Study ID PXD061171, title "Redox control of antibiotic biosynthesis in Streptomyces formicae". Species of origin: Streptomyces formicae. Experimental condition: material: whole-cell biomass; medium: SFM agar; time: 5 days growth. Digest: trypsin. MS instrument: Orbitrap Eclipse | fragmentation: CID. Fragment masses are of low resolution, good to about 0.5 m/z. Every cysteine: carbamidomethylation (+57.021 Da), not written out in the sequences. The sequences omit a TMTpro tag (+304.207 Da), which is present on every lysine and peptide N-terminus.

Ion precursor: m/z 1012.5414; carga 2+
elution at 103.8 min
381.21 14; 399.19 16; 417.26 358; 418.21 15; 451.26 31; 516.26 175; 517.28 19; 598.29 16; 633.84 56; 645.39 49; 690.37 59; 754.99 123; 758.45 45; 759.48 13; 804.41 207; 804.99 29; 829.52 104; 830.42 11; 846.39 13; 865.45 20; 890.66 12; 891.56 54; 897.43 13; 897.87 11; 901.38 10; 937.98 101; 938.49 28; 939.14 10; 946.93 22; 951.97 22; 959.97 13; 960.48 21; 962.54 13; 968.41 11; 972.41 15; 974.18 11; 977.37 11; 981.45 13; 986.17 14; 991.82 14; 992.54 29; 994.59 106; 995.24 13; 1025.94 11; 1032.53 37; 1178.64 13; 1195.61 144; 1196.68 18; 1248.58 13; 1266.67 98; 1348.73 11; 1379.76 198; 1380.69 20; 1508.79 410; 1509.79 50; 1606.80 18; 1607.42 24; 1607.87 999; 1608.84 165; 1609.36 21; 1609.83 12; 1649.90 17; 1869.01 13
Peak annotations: 417.26 (y4), 516.26 (y5 +V), 645.39 (y6 +E), 758.45 (y7 +L), 829.52 (y8 +A), 992.54 (y9 +Y), 1032.53 (b7), 1195.61 (b8 +Y), 1266.67 (b9 +A), 1379.76 (b10 +L), 1508.79 (b11 +E), 1607.87 (b12 +V), 418.21 (y4 isotope), 517.28 (y5 isotope), 759.48 (y7 isotope), 830.42 (y8 isotope), 1196.68 (b8 isotope), 1380.69 (b10 isotope), 1509.79 (b11 isotope), 1608.84 (b12 isotope)
Match: LDEALDAYALEVPSTL
Certainty: 0.99
Formula: C85[13C]7H147N17[15N]2O31
Theoretical neutral mass: 2023.0686 Da
Precursor error: -0.2 ppm
Intensity explained: 70%
Taxon: Streptomyces formicae
Cleavage: one end was not made by the enzyme
Residues the ladder does not order: L1-A7, P13-L16